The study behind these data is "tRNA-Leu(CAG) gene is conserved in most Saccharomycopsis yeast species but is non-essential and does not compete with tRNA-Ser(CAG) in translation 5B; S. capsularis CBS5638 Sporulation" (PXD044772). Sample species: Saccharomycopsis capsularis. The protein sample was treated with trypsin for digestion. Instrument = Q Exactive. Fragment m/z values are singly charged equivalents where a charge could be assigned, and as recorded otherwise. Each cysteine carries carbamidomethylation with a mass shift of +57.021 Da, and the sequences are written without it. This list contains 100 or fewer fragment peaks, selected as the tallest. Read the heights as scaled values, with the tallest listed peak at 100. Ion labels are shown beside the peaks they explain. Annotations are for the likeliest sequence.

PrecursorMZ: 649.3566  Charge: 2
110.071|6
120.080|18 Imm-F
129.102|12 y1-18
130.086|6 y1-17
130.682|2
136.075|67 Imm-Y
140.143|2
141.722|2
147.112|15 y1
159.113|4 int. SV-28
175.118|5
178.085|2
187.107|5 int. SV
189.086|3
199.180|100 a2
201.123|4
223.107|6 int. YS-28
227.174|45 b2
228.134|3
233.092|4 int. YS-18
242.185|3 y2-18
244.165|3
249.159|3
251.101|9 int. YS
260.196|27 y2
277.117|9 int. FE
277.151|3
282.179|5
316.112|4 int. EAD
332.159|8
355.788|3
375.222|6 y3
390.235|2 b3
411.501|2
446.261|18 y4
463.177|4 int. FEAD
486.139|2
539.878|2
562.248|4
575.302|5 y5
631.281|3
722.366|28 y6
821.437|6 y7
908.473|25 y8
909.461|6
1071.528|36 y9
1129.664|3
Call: LLYSVFEADLK [99%]
Calculated mass: 1296.6966 Da | Precursor mass error: +1.6 ppm | Matched intensity: 86% | Bonds covered: 9 of 10 | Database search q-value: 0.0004 | From protein: Pyruvate carboxylase (DASC09_051060, A0AAV5QSU1) | Measured neutral mass: 1296.699 Da